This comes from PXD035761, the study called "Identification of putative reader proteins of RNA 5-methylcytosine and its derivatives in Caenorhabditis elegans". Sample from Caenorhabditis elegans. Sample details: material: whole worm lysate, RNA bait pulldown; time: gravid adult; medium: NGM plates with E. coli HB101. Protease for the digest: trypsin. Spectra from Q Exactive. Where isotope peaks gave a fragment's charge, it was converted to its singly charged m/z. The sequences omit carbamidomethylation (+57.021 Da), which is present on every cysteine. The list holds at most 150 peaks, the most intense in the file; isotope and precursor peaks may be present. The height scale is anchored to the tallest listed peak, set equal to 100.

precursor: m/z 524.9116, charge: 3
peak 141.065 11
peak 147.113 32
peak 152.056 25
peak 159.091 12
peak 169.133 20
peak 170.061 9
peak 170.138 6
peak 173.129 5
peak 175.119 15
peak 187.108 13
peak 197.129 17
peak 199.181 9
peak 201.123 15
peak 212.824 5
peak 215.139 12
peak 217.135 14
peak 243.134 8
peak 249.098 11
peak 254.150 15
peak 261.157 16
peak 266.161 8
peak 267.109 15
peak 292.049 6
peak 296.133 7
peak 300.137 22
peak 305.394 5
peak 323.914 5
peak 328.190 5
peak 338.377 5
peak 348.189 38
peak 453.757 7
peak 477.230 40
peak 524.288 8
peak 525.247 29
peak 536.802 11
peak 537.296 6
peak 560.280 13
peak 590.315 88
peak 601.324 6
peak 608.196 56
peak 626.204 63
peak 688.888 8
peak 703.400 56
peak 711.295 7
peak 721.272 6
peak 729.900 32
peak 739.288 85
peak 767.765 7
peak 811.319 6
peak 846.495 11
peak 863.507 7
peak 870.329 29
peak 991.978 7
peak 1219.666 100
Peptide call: EHEDDIMIIESNK
Probability: 99%
Elemental formula: C65H105N17O26S | Cleavages seen: 9 of 12 | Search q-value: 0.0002 | Neutral mass: 1571.713 Da | Order taken from the database: E1-H2, E3-D5
Fragment annotation: [(590.315, "y5"), (739.288, "b6"), (626.204, "b5"), (703.400, "y6"), (608.196, "b5-18"), (477.230, "y4"), (348.189, "y3"), (147.113, "y1"), (870.329, "b7"), (261.157, "y2"), (267.109, "b2"), (215.139, "int IE-28"), (249.098, "b2-18"), (243.134, "int IE"), (711.295, "a6"), (721.272, "b6-18")]